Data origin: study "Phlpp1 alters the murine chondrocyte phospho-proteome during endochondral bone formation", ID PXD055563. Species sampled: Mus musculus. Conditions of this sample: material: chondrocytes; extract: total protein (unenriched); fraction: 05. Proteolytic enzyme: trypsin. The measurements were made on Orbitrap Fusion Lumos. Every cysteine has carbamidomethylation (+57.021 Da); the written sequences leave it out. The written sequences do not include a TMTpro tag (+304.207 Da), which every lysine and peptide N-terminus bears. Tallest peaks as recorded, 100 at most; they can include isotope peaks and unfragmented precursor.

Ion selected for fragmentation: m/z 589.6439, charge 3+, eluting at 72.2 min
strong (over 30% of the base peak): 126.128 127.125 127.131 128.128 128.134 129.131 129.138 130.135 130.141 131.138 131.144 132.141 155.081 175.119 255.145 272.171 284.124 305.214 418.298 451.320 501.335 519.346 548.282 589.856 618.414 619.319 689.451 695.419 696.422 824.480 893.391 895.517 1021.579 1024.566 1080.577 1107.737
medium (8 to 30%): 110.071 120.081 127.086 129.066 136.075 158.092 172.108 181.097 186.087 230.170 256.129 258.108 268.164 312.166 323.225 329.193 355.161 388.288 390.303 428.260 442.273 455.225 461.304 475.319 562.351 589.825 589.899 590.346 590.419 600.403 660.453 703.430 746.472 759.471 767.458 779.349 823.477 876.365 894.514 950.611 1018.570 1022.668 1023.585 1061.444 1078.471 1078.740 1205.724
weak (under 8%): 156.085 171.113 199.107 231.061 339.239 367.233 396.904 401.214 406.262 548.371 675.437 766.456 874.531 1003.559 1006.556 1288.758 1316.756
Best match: ITVAGQNCAFEPR
Confidence: 99%
Modifications: only the fixed ones; Chemical formula: C70[13C]7H124N20[15N]2O23S; Bond coverage: 12 of 12; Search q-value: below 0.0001; Protein: Plexin-B2 (Plxnb2, B2RXS4); Protein positions: 841-853; Organism: Mus musculus; Measured neutral mass: 1765.910 Da; Order not shown by the fragments: none
Fragment ions:
120.08 immonium F
126.13 reporter ion
127.13 reporter ion
127.13 reporter ion
128.13 reporter ion
128.13 reporter ion
129.13 reporter ion
129.14 reporter ion
130.14 reporter ion
130.14 reporter ion
131.14 reporter ion
131.14 reporter ion
132.14 reporter ion
158.09 y1-NH3
175.12 y1
255.15 y2-NH3
272.17 y2
305.21 tag ion
390.30 a1
401.21 y3
418.30 b1
501.34 b2-H2O
519.35 b2
548.28 y4
600.40 b3-H2O
618.41 b3
619.32 y5
689.45 b4
746.47 b5
779.35 y6
874.53 b6
876.37 y7-NH3
893.39 y7
1061.44 y9-NH3
1078.47 y9